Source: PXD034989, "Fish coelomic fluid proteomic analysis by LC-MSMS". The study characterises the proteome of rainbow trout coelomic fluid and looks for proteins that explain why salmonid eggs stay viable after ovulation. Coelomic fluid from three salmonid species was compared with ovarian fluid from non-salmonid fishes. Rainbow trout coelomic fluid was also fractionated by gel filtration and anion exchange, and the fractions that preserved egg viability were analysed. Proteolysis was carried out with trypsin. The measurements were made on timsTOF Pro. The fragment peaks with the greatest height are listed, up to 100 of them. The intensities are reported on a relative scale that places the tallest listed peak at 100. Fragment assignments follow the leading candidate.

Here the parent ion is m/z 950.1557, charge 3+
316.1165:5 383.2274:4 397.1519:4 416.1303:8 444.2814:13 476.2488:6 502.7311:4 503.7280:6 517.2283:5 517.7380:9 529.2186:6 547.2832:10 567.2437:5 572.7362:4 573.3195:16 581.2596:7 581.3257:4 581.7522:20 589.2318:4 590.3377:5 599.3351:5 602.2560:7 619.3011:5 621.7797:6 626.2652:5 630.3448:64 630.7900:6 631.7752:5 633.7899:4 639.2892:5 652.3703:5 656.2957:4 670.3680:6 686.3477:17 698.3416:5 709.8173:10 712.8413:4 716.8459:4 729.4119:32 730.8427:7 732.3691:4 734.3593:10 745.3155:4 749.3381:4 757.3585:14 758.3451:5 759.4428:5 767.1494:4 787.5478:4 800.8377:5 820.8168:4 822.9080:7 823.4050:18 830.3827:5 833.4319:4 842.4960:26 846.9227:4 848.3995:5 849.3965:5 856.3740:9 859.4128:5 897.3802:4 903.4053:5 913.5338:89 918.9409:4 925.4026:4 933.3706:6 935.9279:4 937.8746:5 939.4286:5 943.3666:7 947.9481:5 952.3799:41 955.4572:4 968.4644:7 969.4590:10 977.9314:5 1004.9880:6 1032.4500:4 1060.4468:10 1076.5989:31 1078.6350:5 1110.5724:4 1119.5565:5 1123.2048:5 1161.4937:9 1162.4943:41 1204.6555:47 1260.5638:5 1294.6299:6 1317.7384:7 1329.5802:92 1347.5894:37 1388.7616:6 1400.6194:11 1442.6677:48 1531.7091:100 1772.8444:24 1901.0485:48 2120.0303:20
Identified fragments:
| m/z | ion |
|---|---|
| 444.28 | y4 |
| 573.32 | y5 |
| 630.34 | y6 |
| 729.41 | y7 |
| 842.50 | y8 |
| 913.53 | y9 |
| 1076.60 | y10 |
| 1204.66 | y11 |
| 1317.74 | y12 |
| 1388.76 | y13 |
| 686.35 | b6 |
| 903.41 | b8 |
| 1032.45 | b9 |
| 1161.49 | b10 |
| 1260.56 | b11 |
| 630.79 | b11(2+) |
| 1347.59 | b12 |
| 730.84 | b13(2+) |
| 1531.71 | b14 |
| 822.91 | b15(2+) |
| 1772.84 | b16 |
| 968.46 | b17(2+) |
| 2120.03 | b19 |
| 572.74 | b10-NH3(2+) |
| 621.78 | b11-H2O(2+) |
| 1329.58 | b12-H2O |
| 1442.67 | b13-H2O |
| 757.36 | b14-H2O(2+) |
| 1294.63 | b24-NH3(2+) |
| 476.25 | int(AIQY) |
Proposed peptide: M[+15.9949]EKPLAC[+57.0215]GEEVSIAIQYAIVGETVPK - very strong, 99%
Elemental formula: C125H206N30O41S2
Calculated mass: 2847.4398 Da
Precursor error: +1.9 ppm
From protein: Alpha-2-macroglobulin-like (LOC115206174, A0A673Y1I8)
Protein positions: 479-504
Precursor neutral mass: 2847.445 Da
Order taken from the database: M1-A6, C7-G8, T23-K26